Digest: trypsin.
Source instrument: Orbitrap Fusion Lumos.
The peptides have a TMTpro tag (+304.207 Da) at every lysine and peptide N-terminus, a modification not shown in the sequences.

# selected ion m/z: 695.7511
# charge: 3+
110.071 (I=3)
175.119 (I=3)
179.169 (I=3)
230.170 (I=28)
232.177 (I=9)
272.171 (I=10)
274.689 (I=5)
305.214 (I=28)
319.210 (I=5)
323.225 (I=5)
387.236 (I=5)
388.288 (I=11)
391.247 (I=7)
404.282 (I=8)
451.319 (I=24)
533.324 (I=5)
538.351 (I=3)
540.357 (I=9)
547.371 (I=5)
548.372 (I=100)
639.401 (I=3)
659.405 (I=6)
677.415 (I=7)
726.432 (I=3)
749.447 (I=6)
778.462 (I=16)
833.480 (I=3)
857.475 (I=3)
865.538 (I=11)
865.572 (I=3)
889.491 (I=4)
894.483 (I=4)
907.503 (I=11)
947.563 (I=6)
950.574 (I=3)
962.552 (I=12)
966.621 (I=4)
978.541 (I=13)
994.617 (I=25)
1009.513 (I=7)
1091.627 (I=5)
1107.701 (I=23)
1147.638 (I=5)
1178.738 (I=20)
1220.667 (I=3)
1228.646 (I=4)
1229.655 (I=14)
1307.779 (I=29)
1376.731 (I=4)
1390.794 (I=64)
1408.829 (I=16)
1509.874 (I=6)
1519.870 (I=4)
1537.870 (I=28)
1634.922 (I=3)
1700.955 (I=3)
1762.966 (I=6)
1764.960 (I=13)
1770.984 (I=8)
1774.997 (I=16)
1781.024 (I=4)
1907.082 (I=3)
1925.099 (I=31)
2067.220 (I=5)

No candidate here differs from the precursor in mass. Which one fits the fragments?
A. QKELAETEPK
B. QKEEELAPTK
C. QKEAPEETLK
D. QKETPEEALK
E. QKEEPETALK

Choose A, QKELAETEPK. Matched b and y ion counts: 17 for A, 6 for B, 7 for C, 6 for D and 7 for E.

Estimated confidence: very strong, 99%
Interpreted peaks: 451.319: y1; 548.372: y2; 274.689: y2²⁺; 677.415: y3; 778.462: y4; 907.503: y5; 978.541: y6; 1091.627: y7; 1220.667: y8; 865.572: b2; 994.617: b3; 1107.701: b4; 1178.738: b5; 1307.779: b6; 1408.829: b7; 1537.870: b8; 1634.922: b9; 659.405: y3-H2O; 889.491: y5-H2O; 1519.870: b8-H2O; 966.621: a3; 1509.874: a8; 305.214: cleaved tag